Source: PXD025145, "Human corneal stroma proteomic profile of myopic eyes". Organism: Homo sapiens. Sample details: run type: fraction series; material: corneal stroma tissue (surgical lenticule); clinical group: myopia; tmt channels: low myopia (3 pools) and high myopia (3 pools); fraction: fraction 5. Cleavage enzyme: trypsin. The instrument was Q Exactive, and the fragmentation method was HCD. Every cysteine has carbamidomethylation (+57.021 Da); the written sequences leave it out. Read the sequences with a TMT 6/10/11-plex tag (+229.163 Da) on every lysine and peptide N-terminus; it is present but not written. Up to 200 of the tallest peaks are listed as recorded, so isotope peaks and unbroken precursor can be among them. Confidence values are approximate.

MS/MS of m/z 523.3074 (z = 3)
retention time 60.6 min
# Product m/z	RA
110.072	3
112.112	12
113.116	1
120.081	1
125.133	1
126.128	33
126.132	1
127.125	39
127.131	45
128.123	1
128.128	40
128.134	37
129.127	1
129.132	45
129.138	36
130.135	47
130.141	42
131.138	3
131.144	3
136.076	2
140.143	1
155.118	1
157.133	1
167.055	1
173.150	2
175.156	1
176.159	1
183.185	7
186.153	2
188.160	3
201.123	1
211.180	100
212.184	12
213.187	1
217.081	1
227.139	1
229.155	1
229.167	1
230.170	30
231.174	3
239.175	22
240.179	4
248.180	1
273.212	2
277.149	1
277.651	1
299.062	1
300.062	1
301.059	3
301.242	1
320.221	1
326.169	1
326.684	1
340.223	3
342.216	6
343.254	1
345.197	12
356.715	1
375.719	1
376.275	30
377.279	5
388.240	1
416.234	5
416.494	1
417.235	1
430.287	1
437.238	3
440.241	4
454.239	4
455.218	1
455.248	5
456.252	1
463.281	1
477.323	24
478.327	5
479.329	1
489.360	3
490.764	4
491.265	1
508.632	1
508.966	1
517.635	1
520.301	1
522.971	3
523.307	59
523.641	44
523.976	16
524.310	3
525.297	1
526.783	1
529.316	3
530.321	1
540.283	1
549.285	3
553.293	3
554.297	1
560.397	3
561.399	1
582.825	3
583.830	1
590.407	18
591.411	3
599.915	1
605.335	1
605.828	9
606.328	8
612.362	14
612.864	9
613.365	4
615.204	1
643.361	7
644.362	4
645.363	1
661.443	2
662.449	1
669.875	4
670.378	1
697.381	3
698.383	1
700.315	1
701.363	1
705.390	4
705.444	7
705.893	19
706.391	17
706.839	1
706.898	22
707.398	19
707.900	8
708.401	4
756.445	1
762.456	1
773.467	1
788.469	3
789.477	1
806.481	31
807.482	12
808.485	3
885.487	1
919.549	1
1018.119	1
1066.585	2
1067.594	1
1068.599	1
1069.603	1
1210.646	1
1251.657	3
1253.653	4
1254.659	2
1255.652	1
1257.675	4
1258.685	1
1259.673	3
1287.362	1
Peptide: DALNIETAIK, carrying a sodium ion in place of a proton (+21.982 Da) at an undetermined site (probable)
Neutral mass: 1566.900 Da
Assignments: 376.275 y(1) | 489.360 y(2) | 560.397 y(3) | 661.443 y(4) | 463.281 y(6)++ | 520.301 y(7)++ | 612.362 y(9)++ | 345.197 b(1) | 416.234 b(2) | 529.316 b(3) | 643.361 b(4) | 756.445 b(5) | 388.240 a(2) | 517.635 p-NH3+++ | 523.307 p+++ | 230.170 whole tag | 126.128 reporter | 126.132 reporter | 127.125 reporter | 127.131 reporter | 128.123 reporter | 128.128 reporter | 128.134 reporter | 129.127 reporter | 129.132 reporter | 129.138 reporter | 130.135 reporter | 130.141 reporter | 131.138 reporter | 131.144 reporter | 231.174 whole tag isotope | 377.279 y(1) isotope | 417.235 b(2) isotope | 523.641 p+++ isotope | 523.976 p+++ 2nd isotope | 524.310 p+++ 3rd isotope | 530.321 b(3) isotope | 561.399 y(3) isotope | 612.864 y(9)++ isotope | 613.365 y(9)++ 2nd isotope | 644.362 b(4) isotope | 645.363 b(4) 2nd isotope | 662.449 y(4) isotope